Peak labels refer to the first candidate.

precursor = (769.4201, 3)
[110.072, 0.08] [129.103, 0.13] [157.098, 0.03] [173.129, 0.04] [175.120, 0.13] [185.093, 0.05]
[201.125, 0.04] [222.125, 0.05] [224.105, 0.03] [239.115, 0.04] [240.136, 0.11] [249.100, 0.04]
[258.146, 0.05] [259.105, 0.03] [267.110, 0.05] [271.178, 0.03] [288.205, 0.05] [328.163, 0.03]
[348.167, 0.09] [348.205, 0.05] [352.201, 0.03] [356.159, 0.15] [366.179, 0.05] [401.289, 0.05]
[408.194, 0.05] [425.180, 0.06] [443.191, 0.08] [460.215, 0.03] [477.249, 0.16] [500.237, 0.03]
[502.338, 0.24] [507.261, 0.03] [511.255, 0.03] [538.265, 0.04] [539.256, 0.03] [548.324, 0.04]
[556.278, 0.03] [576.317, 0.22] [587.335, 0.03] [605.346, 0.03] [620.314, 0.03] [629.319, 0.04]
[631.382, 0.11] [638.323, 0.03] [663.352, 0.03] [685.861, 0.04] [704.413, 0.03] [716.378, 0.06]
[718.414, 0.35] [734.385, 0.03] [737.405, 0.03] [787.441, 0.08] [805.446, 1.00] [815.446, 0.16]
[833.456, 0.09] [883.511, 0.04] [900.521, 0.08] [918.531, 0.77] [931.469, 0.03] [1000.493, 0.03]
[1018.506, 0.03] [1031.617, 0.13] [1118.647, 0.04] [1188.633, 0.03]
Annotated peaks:
  175.120 y1+ +R
  288.205 y2+ +L
  401.289 y3+ +I
  502.338 y4+ +T
  631.382 y5+ +E
  718.414 y6+ +S
  805.446 y7+ +S
  918.531 y8+ +L
  1031.617 y9+ +L
  1118.647 y10+ +S
  737.405 y14++
  258.146 b2+ +EK
  605.346 b5+ +PLH
  734.385 b6+ +E
  833.456 b7+ +V
  638.323 b12++
  271.178 y2-NH3+
  787.441 y7-H2O+
  900.521 y8-H2O+
  240.136 b2-H2O+
  587.335 b5-H2O+
  716.378 b6-H2O+
  815.446 b7-H2O+
  629.319 b12-H2O++
  685.861 b13-H2O++
  157.098 int(PS-CO)
  173.129 int(SL-CO)
  185.093 int(PS)
  201.125 int(SL)
  239.115 int(HE-CO)
  249.100 int(HE-H2O)
  259.105 int(SGN)
  267.110 int(HE)
  348.167 int(HEV-H2O)
  348.205 int(PLH)
  356.159 int(PSGN)
  366.179 int(HEV)
  443.191 int(PSGNS)
  477.249 int(PLHE)
  556.278 int(PSGNSL)
  576.317 int(PLHEV)
  110.072 immonium H
Possible identities:
1. EKPLHEVPSGNSLLSSETILR - almost certain
Precursor error: +4.6 ppm; Explained intensity: 85%; Backbone bonds with an ion: 14 of 20; Protein match: SH3 domain-containing kinase-binding protein 1 (SH3KBP1, Q96B97); Protein's organism: Homo sapiens; Precursor neutral mass: 2305.238 Da; Stretches of unproven order: E1-K2, P3-H5, P8-N11

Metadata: The sample was prepared from Homo sapiens. The technique used to fragment the peptides was HCD.